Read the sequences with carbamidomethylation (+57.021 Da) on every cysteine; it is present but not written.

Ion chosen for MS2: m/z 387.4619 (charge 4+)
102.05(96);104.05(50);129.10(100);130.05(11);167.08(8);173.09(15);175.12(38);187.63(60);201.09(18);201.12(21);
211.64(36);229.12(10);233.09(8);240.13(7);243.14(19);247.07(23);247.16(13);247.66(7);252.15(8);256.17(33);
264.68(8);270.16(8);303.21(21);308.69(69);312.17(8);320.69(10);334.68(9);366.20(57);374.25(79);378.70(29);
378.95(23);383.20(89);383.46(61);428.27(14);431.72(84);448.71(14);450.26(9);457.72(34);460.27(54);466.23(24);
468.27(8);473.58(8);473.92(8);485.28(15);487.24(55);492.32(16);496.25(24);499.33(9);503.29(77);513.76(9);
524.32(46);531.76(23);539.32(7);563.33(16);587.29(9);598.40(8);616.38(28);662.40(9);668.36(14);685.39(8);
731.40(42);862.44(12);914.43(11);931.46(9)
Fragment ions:
imm(E) 102.05
imm(M) 104.05
b2++ 129.10
internal-EA-CO 173.09
y1 175.12
y3++ 187.63
internal-EA 201.09
internal-VE-CO 201.12
internal-VE 229.12
y4-H2O++ 243.14
internal-MD 247.07
y4++ 252.15
b5-NH3++ 270.16
y2 303.21
y5++ 308.69
b6-NH3++ 334.68
y6++ 366.20
y3 374.25
precursor-NH3++++ 383.20
precursor-NH3++++ isotope 383.46
y7++ 431.72
b8-NH3++ 457.72
b8++ 466.23
y12+++ 473.58
y12+++ isotope 473.92
y4-H2O 485.28
y8-H2O++ 487.24
y8++ 496.25
y4 503.29
y9++ 531.76
b5-NH3 539.32
b10++ 587.29
y5 616.38
b6-NH3 668.36
b6 685.39
y6 731.40
y7 862.44
b8-NH3 914.43
b8 931.46
Match: KKVEAEMDLEAKR (confidence 0.99)
Mods: none; Theoretical neutral mass: 1545.8185 Da; Precursor error: +0.0 ppm; Explained intensity: 76%; Observed mass: 1545.818 Da; Residues whose order the peaks leave open: V3-E4

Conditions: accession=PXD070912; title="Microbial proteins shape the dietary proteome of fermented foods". Recorded for this sample: material: tempeh; extract: SDS lysate, S-Trap tryptic peptides. Proteolysis was carried out with trypsin. Fragmentation: HCD; instrument: Orbitrap Exploris 480.